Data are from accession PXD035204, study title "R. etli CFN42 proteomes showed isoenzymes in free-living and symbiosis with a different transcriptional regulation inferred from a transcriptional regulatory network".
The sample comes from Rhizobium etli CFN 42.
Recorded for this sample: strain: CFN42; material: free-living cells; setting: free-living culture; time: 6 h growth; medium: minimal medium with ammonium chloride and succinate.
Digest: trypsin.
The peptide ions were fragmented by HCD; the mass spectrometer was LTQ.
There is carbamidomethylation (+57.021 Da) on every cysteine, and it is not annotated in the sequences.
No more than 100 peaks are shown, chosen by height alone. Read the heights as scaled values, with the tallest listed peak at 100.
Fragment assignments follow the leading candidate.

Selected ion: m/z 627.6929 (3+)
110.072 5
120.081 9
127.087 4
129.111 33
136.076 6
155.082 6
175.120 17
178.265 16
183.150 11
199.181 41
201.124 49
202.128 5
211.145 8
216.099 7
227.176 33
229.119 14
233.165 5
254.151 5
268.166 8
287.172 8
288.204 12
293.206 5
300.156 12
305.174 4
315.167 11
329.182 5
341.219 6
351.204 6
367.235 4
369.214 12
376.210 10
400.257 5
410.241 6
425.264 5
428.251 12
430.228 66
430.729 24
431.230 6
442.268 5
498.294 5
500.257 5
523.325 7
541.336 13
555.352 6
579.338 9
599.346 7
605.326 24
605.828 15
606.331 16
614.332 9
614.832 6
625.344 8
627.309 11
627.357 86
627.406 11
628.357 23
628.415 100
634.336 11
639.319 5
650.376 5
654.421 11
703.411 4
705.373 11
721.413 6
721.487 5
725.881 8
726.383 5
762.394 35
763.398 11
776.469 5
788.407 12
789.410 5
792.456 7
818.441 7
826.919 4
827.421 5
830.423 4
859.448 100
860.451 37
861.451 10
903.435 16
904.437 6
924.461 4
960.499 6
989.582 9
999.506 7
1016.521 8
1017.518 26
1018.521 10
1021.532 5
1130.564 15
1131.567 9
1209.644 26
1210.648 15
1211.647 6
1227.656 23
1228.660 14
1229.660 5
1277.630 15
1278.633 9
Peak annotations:
| m/z | ion |
|---|---|
| 175.120 | y1 +R |
| 288.204 | y2 +L |
| 634.336 | y5 +TNM |
| 705.373 | y6 +A |
| 762.394 | y7 +G |
| 859.448 | y8 +P |
| 430.228 | y8(2+) |
| 960.499 | y9 +T |
| 1017.518 | y10 +G |
| 1227.656 | y12 +PL |
| 614.332 | y12(2+) |
| 227.176 | b2 +II |
| 555.352 | b6 |
| 654.421 | b7 +V |
| 999.506 | y10-H2O |
| 500.257 | y10-H2O(2+) |
| 1209.644 | y12-H2O |
| 605.326 | y12-H2O(2+) |
| 199.181 | a2 |
| 127.087 | PG-CO internal |
| 155.082 | PG internal |
| 183.150 | PL-CO internal |
| 201.124 | IS internal |
| 211.145 | PL internal |
| 216.099 | TN internal |
| 254.151 | GVP internal |
| 268.166 | PLG internal |
| 315.167 | SAGV internal |
| 329.182 | ISAG internal |
| 367.235 | GVPL internal |
| 369.214 | PLGT internal |
| 202.128 | IS internal isotope |
| 430.729 | y8(2+) isotope |
| 431.230 | y8(2+) 2nd isotope |
| 605.828 | y12-H2O(2+) isotope |
| 606.331 | y12-H2O(2+) 2nd isotope |
| 614.832 | y12(2+) isotope |
| 763.398 | y7 isotope |
| 860.451 | y8 isotope |
| 861.451 | y8 2nd isotope |
| 1018.521 | y10 isotope |
| 1210.648 | y12-H2O isotope |
| 1211.647 | y12-H2O 2nd isotope |
| 1228.660 | y12 isotope |
| 1229.660 | y12 2nd isotope |
What it could be:
1) IIISAGVPLGTPGATNMLR, 50%
2) IIISAGVPLGTPGATNMIR, 50%
The sequence fits with Ile and with Leu.
Precursor neutral mass: 1880.057 Da